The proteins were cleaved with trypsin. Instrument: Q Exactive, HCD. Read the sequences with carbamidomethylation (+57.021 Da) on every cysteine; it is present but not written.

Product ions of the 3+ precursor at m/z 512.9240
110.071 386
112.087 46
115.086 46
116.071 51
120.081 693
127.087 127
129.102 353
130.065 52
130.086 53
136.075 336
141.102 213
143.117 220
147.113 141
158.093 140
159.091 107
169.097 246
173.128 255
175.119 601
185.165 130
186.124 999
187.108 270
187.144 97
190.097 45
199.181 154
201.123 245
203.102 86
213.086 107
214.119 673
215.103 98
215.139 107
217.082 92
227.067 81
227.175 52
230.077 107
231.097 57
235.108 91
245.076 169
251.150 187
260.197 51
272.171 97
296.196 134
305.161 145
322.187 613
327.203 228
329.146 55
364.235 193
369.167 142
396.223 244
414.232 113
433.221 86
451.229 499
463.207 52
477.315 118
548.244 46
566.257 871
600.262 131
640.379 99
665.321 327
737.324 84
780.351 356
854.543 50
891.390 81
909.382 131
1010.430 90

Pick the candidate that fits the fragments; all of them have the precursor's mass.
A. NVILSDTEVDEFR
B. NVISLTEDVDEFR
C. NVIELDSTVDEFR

B, NVISLTEDVDEFR.

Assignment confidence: very high
Peak assignments: 112.087 immonium R-NH3 | 120.081 immonium F | 158.093 y1-NH3+ | 173.128 internal IS-CO | 175.119 y1+ | 186.124 a2+ | 187.108 internal DV-CO | 187.144 internal LT-CO | 201.123 internal IS | 203.102 internal TE-CO | 213.086 internal TE-H2O | 214.119 b2+ | 215.103 internal DV | 215.139 internal LT | 217.082 internal ED-CO | 227.067 internal ED-H2O | 231.097 internal TE | 245.076 internal ED | 305.161 y2-NH3+ | 322.187 y2+ | 327.203 b3+ | 396.223 b4-H2O+ | 414.232 b4+ | 433.221 y3-H2O+ | 451.229 y3+ | 548.244 y4-H2O+ | 566.257 y4+ | 665.321 y5+ | 780.351 y6+ | 891.390 y7-H2O+ | 909.382 y7+ | 1010.430 y8+